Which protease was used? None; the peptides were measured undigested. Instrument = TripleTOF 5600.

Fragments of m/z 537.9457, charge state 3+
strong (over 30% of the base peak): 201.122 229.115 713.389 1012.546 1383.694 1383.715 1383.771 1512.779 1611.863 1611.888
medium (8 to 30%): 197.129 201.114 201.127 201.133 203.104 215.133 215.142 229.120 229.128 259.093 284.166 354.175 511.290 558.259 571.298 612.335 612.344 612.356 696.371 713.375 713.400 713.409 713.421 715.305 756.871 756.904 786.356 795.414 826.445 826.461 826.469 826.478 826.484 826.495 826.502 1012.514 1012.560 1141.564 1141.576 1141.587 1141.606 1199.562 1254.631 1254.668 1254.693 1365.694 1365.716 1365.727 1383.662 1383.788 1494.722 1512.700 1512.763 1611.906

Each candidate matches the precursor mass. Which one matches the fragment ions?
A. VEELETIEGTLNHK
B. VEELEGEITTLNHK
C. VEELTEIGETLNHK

Candidate B.

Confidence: firm
Assigned peaks: 201.122 -> a2, 229.120 -> b2, 284.166 -> y2, 511.290 -> y4, 571.298 -> y10(2+), 612.344 -> y5, 696.371 -> y6-17, 713.389 -> y6, 756.871 -> y13(2+), 786.356 -> b7, 826.478 -> y7, 1012.546 -> y9, 1141.587 -> y10, 1254.668 -> y11, 1365.694 -> y12-18, 1383.715 -> y12, 1494.722 -> y13-18, 1512.763 -> y13